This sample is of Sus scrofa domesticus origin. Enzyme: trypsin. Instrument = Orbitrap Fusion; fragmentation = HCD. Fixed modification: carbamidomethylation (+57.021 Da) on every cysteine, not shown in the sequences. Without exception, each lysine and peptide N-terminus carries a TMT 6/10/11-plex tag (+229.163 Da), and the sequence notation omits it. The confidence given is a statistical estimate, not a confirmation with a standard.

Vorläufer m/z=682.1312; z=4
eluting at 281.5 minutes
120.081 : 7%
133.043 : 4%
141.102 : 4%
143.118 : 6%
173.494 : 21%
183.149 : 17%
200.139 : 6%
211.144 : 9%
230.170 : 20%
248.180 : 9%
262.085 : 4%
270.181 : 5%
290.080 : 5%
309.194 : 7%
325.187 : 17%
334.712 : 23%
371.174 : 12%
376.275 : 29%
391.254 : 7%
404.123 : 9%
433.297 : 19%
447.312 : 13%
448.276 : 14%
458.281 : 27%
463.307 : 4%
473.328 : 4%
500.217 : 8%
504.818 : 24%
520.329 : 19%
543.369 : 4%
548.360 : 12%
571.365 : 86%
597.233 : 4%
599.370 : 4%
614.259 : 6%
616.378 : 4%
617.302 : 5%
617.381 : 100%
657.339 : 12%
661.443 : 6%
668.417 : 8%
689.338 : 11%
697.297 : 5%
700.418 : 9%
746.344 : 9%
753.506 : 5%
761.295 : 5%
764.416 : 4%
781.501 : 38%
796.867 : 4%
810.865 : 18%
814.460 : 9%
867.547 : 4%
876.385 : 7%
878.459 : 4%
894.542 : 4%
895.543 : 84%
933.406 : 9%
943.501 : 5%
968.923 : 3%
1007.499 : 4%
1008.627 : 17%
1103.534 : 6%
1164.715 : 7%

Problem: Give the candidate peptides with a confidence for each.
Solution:
1. LDLPINLVGLAPLCENM[Oxidation]PSGK (confidence 99%)

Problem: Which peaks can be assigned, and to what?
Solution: y4 617.381, b3 571.365, b6 895.543, b5 781.501, y1 376.275, b2 458.281, whole tag 230.170, y2 433.297, y3 520.329, int. PIN 325.187, int. LP-CO 183.149, b7 1008.627, int. PLC 371.174, y10-CH4SO^2+ 657.339, y10^2+ 689.338, int. CEN 404.123, int. LP 211.144, y6-CH4SO 814.460, y5-CH4SO 700.418, int. PLCE 500.217, b4 668.417, y4^2+ 309.194, b9 1164.715, int. PLCEN 614.259, y8-CH4SO 1103.534, int. CE 290.080, int. PLCENM[Oxidation] 761.295, int. LVG 270.181, y7-CH4SO 943.501, a5 753.506, y5 764.416, y4-H2O 599.370, imm(C(cam)) 133.043, int. NM[Oxidation] 262.085, a3 543.369, a6 867.547, y6 878.459, y7 1007.499

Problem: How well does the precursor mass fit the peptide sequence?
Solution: Compared with the calculated m/z (682.1313), the error amounts to -0.1 ppm.

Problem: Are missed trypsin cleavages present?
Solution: Zero missed sites.

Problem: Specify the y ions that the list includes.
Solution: y1, y2, y3, y4, y5, y6, y7 and y10.

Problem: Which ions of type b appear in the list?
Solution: b2, b3, b4, b5, b6, b7 and b9.